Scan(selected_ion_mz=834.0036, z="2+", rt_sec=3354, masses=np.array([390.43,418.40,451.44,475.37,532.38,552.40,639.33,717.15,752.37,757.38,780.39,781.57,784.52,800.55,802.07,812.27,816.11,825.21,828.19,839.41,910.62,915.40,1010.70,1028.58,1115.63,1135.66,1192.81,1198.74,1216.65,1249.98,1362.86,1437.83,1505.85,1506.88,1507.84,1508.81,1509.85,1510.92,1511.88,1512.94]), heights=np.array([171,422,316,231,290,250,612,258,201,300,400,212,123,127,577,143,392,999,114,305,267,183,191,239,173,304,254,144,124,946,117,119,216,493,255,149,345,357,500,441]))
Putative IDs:
1) [+304.2071]-LGGPQASLSTK[+304.2071] - very high
Mods: a TMTpro tag on the N-terminus and a TMTpro tag on K11
Calculated monoisotopic mass: 1665.9911 Da
Bond coverage: 9 of 10
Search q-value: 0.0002
Source protein: Peroxisomal 2,4-dienoyl-CoA reductase [(3E)-enoyl-CoA-producing] (DECR2, Q9NUI1)
Protein positions: 220-230
Protein's organism: Homo sapiens
Stretches of unproven order: P4-Q5
Peak identities:
* 390.43 = a1
* 418.40 = b1
* 451.44 = y1
* 475.37 = b2
* 532.38 = b3
* 552.40 = y2
* 639.33 = y3
* 752.37 = y4
* 757.38 = b5
* 800.55 = a6
* 825.21 = precursor-H2O++
* 839.41 = y5
* 910.62 = y6
* 915.40 = b7
* 1010.70 = b8-H2O
* 1028.58 = b8
* 1115.63 = b9
* 1135.66 = y8
* 1192.81 = y9
* 1198.74 = b10-H2O
* 1216.65 = b10
* 1249.98 = y10

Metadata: Species sampled: Homo sapiens. The study maps ERK-dependent protein and phosphosite changes in KRAS mutant pancreatic cancer cell lines treated with the selective ERK1/2 inhibitor SCH772984 or DMSO for 1 and 24 h. Each cell line forms one TMTpro 16-plex set (quadruplicates per condition and time), fractionated by high-pH reversed phase and analysed for global proteome and Fe-NTA/TiO2-enriched phosphoproteome. Conditions of this sample: material: cultured cells; health: pancreatic ductal adenocarcinoma (KRAS mutant); extract: total peptides (global proteome); multiplexed conditions: SCH772984 1 uM vs vehicle (DMSO), 1 h and 24 h; fraction: 16. Proteins were subjected to digestion with trypsin. Which instrument and fragmentation? Orbitrap Fusion Lumos and CID. The fragment scans are low resolution (about ±0.5 m/z).